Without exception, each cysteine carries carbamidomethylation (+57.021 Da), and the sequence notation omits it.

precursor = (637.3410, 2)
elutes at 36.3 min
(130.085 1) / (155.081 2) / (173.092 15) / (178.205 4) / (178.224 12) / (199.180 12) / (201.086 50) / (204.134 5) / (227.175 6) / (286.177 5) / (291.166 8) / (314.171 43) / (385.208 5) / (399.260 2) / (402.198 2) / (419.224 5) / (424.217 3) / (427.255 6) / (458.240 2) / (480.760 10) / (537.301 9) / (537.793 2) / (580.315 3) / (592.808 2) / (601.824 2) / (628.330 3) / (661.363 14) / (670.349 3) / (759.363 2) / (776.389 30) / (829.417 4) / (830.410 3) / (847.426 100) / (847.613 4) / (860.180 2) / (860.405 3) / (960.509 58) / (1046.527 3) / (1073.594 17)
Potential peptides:
- AEIIADK(+114.04)QSGK (near certain)
Molecular formula: C53H92N16O20 | Monoisotopic mass: 1272.6674 Da | Intensity explained: 89% | Cleavages seen: 9 of 10 | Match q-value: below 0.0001 | Precursor neutral mass: 1272.667 Da
Peak identities: 204.134 = y_2 +GK, 291.166 = y_3 +S, 419.224 = y_4 +Q, 661.363 = y_5 +K(+114.04), 776.389 = y_6 +D, 847.426 = y_7 +A, 424.217 = y_7++, 960.509 = y_8 +I, 480.760 = y_8++, 1073.594 = y_9 +I, 537.301 = y_9++, 601.824 = y_10++ +E, 201.086 = b_2 +AE, 314.171 = b_3 +I, 427.255 = b_4 +I, 130.085 = y_1-NH3, 402.198 = y_4-NH3, 759.363 = y_6-NH3, 829.417 = y_7-H2O, 173.092 = a_2, 286.177 = a_3, 399.260 = a_4, 628.330 = prec-H2O++, 199.180 = int. II-CO, 227.175 = int. II

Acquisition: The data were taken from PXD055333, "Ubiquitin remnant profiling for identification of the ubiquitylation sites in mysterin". Organism(s): Homo sapiens. Conditions of this sample: strain: HEK293T; material: cells; genotype: mysterin RING finger mutant (H4014N) overexpression; extract: K-ε-GG ubiquitin remnant peptide enrichment. Digested with trypsin. Fragmentation was carried out by HCD, with Orbitrap Fusion Lumos as the instrument.